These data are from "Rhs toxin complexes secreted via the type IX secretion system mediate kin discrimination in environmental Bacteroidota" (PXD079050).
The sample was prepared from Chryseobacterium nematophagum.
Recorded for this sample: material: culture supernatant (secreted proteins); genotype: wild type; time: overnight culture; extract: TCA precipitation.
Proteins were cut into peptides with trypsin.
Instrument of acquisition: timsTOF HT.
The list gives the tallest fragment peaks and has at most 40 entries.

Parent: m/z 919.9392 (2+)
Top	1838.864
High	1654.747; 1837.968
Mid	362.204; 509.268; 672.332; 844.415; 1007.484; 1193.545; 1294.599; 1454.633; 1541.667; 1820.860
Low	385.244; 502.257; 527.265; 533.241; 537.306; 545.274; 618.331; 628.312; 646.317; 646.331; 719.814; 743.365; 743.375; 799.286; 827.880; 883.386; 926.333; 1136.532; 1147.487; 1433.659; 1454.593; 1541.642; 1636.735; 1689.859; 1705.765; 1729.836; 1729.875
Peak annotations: {"362.20": "y_4", "509.27": "y_5 +F", "672.33": "y_6 +Y", "743.38": "y_7 +A", "844.42": "y_8 +T", "1007.48": "y_9 +Y", "1136.53": "y_10 +E", "1193.55": "y_11 +G", "1294.60": "y_12 +T", "1454.63": "y_13 +C[Carbamidomethyl]", "1541.67": "y_14 +S", "1654.75": "y_15 +L", "827.88": "y_15(2+)", "385.24": "b_4", "545.27": "b_5 +C[Carbamidomethyl]", "646.32": "b_6 +T", "1636.74": "y_15-H2O", "527.27": "b_5-H2O", "628.31": "b_6-H2O", "618.33": "a_6", "1838.86": "parent"}
Assignment: LALSC[Carbamidomethyl]TGEYTAYFGGTK [99%]
Precursor error: +4.5 ppm; Measured neutral mass: 1837.864 Da; Order not shown by the fragments: L1-A2, G14-K17